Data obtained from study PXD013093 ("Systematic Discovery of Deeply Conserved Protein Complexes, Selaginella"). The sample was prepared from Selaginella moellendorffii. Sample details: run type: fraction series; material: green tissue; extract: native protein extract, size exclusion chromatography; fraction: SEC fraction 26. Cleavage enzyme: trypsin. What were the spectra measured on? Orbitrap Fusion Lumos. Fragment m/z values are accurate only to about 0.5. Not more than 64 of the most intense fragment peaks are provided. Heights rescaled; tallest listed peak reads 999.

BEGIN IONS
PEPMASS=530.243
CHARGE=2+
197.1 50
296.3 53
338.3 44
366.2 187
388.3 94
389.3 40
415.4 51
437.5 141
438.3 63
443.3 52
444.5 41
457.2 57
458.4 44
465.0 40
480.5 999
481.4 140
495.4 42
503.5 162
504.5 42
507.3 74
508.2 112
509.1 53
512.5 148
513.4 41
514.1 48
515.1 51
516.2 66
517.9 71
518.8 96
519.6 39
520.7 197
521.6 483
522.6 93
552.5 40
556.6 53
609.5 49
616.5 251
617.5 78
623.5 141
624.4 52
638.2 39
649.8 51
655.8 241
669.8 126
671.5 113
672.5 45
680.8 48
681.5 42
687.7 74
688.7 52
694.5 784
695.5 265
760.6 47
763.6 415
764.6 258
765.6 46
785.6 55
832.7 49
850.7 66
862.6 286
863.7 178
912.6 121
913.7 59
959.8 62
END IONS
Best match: FW(+31.99)ADFVDK
Estimated probability: 90%
Alternative assignments: none in contention
Modifications: dioxidation on W2
Molecular formula: C51H66N10O15
Theoretical neutral mass: 1058.4709 Da
Protein match: glutathione transferase (SELMODRAFT_113279, D8SC66)
Location: 103-110
Taxon: Selaginella moellendorffii
Observed mass: 1058.471 Da
Stretches of unproven order: D4-K8
What each peak is:
338.3	a2
366.2	b2
437.5	b3
521.6	parent-H2O++
623.5	y5
624.4	y5 M+1
694.5	y6
695.5	y6 M+1
912.6	y7
913.7	y7 M+1